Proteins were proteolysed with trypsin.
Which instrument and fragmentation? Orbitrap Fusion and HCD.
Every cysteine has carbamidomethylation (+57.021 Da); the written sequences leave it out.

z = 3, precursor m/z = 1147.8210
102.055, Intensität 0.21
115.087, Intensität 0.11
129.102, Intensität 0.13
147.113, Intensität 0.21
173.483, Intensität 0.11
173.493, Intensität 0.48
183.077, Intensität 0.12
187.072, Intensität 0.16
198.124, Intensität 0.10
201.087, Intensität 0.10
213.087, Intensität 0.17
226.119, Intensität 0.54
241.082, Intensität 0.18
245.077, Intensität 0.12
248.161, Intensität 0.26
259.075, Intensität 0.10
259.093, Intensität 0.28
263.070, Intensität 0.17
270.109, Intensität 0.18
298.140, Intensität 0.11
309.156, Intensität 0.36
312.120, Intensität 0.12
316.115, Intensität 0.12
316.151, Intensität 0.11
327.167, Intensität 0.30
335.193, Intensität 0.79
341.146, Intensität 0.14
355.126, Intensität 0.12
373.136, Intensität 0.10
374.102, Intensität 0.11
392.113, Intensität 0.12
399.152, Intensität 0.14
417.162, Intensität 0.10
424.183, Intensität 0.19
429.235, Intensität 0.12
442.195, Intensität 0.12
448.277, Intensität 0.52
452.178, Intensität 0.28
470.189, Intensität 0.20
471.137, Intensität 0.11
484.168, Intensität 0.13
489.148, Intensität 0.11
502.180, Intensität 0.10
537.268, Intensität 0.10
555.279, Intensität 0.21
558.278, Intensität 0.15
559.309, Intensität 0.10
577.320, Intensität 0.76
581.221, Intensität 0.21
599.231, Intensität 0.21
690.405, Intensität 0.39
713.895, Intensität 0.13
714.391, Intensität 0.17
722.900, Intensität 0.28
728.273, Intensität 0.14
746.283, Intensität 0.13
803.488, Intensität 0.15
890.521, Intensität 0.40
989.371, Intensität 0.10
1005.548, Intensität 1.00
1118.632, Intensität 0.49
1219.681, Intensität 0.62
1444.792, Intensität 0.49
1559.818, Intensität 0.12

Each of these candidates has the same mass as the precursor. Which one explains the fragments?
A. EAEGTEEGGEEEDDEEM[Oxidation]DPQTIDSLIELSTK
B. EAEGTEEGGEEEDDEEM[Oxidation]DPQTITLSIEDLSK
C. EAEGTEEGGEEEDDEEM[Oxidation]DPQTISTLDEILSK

A, that is, EAEGTEEGGEEEDDEEM[Oxidation]DPQTIDSLIELSTK.

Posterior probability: 99%
Annotated peaks: 147.11 is y1 +K, 248.16 is y2 +T, 335.19 is y3 +S, 448.28 is y4 +L, 577.32 is y5 +E, 690.41 is y6 +I, 803.49 is y7 +L, 890.52 is y8 +S, 1005.55 is y9 +D, 1118.63 is y10 +I, 1219.68 is y11 +T, 1444.79 is y13 +PQ, 722.90 is y13^2, 1559.82 is y14 +D, 201.09 is b2 +EA, 746.28 is b7, 989.37 is b10 +GGE, 129.10 is y1-H2O, 559.31 is y5-H2O, 713.90 is y13-H2O^2, 714.39 is y13-NH3^2, 183.08 is b2-H2O, 312.12 is b3-H2O, 470.19 is b5-H2O, 599.23 is b6-H2O, 728.27 is b7-H2O, 102.06 is a1, 187.07 is EG internal, 198.12 is PQ-CO internal, 213.09 is DP internal, 226.12 is PQ internal, 241.08 is EE-H2O internal, 245.08 is ED internal, 259.09 is EE internal, 263.07 is M[Oxidation]D internal, 298.14 is IDS-H2O internal, 309.16 is PQT-H2O internal, 316.12 is EEG internal, 316.15 is IDS internal, 327.17 is PQT internal, 341.15 is DPQ internal, 373.14 is EEGG internal, 374.10 is EM[Oxidation]D-H2O internal, 392.11 is EM[Oxidation]D internal, 417.16 is EGTE internal, 429.24 is IDSL internal, 442.20 is DPQT internal, 489.15 is EEDD internal, 555.28 is PQTID internal